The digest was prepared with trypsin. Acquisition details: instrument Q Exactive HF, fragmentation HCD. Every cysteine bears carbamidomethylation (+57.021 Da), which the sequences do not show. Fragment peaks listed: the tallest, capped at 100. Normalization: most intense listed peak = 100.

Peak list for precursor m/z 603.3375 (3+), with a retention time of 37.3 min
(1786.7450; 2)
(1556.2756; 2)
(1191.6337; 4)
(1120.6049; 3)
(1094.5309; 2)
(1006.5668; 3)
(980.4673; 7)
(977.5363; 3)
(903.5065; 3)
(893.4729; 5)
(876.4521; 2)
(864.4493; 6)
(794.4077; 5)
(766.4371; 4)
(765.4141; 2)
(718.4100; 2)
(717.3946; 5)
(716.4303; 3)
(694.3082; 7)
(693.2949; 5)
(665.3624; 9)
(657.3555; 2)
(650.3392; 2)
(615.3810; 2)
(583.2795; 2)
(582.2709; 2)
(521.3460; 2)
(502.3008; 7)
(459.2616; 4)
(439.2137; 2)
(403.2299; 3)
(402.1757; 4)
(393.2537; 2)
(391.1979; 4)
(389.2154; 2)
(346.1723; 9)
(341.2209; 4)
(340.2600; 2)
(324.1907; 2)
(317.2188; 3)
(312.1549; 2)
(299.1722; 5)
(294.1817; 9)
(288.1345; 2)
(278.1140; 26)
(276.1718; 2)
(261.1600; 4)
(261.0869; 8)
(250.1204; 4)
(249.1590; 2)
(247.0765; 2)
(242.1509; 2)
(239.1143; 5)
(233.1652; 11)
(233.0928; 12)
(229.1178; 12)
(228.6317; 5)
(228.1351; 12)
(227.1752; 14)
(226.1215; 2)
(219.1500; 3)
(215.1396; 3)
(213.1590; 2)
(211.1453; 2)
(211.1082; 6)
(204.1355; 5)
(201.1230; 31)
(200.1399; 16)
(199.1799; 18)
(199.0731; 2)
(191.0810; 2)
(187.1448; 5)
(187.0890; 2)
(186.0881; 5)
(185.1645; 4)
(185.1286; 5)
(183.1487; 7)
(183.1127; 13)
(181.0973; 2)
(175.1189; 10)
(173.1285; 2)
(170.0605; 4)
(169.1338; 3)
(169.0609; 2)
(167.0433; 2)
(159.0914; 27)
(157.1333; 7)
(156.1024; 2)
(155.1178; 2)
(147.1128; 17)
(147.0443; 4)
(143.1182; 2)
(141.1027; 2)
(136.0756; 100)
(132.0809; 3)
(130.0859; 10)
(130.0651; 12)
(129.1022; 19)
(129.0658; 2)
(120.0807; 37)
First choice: YNILLANIQEDKVFK
Probability correct: 50%
Lower-ranked matches: YNLLLANIQEDKVFK (prob. 50%)
Neutral mass: 1806.991 Da
Peaks accounted for (top candidate): 147.11 (y1), 294.18 (y2), 393.25 (y3), 521.35 (y4), 765.41 (y6), 893.47 (y7), 1006.57 (y8), 1120.60 (y9), 1191.63 (y10), 278.11 (b2), 391.20 (b3), 129.10 (y1-H2O), 130.09 (y1-NH3), 276.17 (y2-H2O), 876.45 (y7-NH3), 261.09 (b2-NH3), 250.12 (a2), 299.17 (LAN internal), 340.26 (ILL internal), 341.22 (NIL internal), 120.08 (imm F), 136.08 (imm Y)
Probably co-isolated: LNWEYLVDR, 2+, precursor 604.31. Ions: 175.12 (y1), 228.14 (b2), 389.22 (y3), 502.30 (y4), 665.36 (y5), 794.41 (y6), 1094.53 (y8)